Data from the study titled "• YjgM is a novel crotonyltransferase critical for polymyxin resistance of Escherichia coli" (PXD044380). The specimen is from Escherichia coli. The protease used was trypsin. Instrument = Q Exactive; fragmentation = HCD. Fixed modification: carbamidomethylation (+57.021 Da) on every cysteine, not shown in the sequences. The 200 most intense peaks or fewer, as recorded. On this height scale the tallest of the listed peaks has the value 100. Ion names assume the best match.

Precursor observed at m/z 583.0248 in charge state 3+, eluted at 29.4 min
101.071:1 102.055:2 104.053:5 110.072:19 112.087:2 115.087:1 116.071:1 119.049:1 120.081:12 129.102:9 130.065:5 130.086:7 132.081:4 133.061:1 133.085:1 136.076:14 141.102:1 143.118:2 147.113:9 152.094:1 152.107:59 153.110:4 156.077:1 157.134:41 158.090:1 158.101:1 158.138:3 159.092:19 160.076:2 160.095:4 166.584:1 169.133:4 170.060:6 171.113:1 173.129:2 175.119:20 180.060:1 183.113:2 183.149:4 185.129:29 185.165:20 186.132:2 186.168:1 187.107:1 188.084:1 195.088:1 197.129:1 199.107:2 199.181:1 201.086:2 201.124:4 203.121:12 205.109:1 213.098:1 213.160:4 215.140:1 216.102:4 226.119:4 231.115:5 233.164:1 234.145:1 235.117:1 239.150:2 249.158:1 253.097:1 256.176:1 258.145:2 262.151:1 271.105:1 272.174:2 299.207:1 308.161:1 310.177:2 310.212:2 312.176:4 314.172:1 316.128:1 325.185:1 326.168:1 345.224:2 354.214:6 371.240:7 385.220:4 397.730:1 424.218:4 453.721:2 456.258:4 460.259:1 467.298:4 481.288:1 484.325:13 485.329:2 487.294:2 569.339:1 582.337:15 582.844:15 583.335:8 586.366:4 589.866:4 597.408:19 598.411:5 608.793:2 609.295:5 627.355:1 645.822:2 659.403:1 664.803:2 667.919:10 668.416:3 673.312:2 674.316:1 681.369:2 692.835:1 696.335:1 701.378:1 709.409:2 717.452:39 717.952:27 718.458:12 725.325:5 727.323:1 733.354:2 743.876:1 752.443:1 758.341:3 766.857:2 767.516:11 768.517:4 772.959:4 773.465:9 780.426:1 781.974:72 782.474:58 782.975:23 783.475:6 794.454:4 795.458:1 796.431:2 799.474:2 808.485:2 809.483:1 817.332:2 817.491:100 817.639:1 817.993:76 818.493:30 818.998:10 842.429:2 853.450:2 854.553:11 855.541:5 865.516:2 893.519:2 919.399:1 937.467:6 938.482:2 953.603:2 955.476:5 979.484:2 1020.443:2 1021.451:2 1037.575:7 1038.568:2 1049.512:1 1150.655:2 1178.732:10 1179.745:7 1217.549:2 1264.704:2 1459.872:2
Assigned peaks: 175.119 = y1 +R | 371.240 = y2 +K(+68.03) | 484.325 = y3 +L | 597.408 = y4 +I | 299.207 = y4++ | 767.516 = y6 +GI | 854.553 = y7 +S | 1178.732 = y10 +PQV | 589.866 = y10++ | 667.919 = y11++ +R | 717.452 = y12++ +V | 781.974 = y13++ +E | 817.491 = y14++ +A | 185.129 = b2 +IA | 314.172 = b3 +E | 569.339 = b5 +VR | 794.454 = b7 +PQ | 397.730 = b7++ | 893.519 = b8 +V | 1037.575 = b10 +SG | 1150.655 = b11 +I | 158.090 = y1-NH3 | 354.214 = y2-NH3 | 467.298 = y3-NH3 | 659.403 = y11-NH3++ | 773.465 = y13-NH3++ | 808.485 = y14-H2O++ | 325.185 = b6-NH3++ | 157.134 = a2 | 143.118 = int(GI-CO) | 171.113 = int(GI) | 187.107 = int(VS) | 201.086 = int(AE) | 226.119 = int(PQ) | 256.176 = int(VR) | 258.145 = int(SGI) | 310.212 = int(LK(+68.03)) | 385.220 = int(EVR) | 456.258 = int(AEVR) | 481.288 = int(VRPQ) | 101.071 = Imm-Q | 102.055 = Imm-E | 112.087 = Imm-R-NH3 | 158.138 = a2 M+1 | 186.132 = b2 M+1 | 485.329 = y3 M+1 | 598.411 = y4 M+1 | 668.416 = y11++ M+1 | 717.952 = y12++ M+1 | 718.458 = y12++ M+2 | 768.517 = y6 M+1 | 782.474 = y13++ M+1 | 782.975 = y13++ M+2 | 783.475 = y13++ M+3 | 795.458 = b7 M+1 | 817.993 = y14++ M+1 | 818.493 = y14++ M+2 | 818.998 = y14++ M+3
Peptide candidates: {"IAEVRPQVSGIILK(+68.03)R": "very strong"}
Error: +0.6 ppm
Intensity explained: 63%
Backbone bonds with an ion: 13 of 14
Protein's organism: Escherichia coli
Precursor neutral mass: 1746.053 Da
Residues whose order the peaks leave open: P6-Q7